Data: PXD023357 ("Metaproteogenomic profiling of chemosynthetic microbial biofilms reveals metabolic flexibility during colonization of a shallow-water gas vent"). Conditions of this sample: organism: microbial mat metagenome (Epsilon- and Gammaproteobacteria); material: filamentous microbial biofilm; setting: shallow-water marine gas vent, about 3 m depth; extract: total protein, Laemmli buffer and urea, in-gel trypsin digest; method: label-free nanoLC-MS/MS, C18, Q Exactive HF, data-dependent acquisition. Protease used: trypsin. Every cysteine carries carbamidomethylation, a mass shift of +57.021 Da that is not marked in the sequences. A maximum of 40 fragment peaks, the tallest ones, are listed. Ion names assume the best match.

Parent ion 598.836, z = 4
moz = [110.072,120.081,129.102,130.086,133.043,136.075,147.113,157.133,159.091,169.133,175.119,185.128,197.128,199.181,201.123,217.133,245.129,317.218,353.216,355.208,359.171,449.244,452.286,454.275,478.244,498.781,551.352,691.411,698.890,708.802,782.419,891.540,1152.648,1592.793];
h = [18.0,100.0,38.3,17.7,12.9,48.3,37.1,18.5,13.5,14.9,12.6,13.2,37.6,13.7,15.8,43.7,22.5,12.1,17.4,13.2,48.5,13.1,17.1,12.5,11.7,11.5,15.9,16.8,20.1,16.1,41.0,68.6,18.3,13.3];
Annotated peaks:
147.113: y1
355.208: y3
454.275: y4
891.540: y8
1152.648: y10
698.890: y12++
197.128: b2
353.216: b4
452.286: b5
551.352: b6
782.419: b8
129.102: y1-H2O
130.086: y1-NH3
169.133: a2
217.133: internal-PF-CO
245.129: internal-PF
359.171: internal-PFN
110.072: Imm-H
120.081: Imm-F
133.043: Imm-C(cam)
Match: VPVGVVACITPFNFPLNLVAHK
Estimated probability: 0.99
Alternative assignments: none
Theoretical neutral mass: 2391.3137 Da; Intensity explained: 73%; Backbone bonds with an ion: 11 of 21; Precursor neutral mass: 2391.315 Da; Residues the ladder does not order: V1-P2, V3-G4, A7-C8, I9-T10, P11-F12, N13-F14, P15-L18, A20-H21